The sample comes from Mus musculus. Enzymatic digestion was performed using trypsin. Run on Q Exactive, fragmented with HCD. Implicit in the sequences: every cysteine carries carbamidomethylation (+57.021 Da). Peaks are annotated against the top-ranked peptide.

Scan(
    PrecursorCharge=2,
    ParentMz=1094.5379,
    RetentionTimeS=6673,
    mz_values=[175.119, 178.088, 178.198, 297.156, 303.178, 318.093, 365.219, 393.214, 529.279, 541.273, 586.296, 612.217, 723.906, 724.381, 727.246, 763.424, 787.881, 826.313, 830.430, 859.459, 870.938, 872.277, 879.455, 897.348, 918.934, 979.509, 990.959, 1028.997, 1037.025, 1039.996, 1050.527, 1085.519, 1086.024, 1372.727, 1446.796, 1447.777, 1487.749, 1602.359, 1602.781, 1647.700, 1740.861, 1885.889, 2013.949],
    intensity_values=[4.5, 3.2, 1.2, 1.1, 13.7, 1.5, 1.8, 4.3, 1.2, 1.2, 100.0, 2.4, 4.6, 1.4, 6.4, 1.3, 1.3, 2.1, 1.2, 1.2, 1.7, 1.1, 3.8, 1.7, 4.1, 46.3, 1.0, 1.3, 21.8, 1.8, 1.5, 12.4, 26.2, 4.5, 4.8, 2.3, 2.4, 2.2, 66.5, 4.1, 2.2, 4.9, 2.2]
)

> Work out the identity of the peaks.
175.119 (y1), 303.178 (y2), 529.279 (y4), 586.296 (y5), 879.455 (y15^2), 979.509 (y17^2), 1037.025 (y18^2), 318.093 (b3), 1487.749 (b13), 1602.781 (b14), 1885.889 (b17), 2013.949 (b18), 1740.861 (y15-17), 870.938 (y15-17^2), 1085.519 (precursor-18^2), 1086.024 (precursor-17^2)

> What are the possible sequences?
DDSIPVNRNLSIYDGPEQR
Assignment confidence: confident

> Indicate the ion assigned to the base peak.
m/z 586.296 = y5; the last 5 residues (GPEQR), charge 1+.

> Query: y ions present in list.
y1, y2, y4, y5, y15, y17 and y18.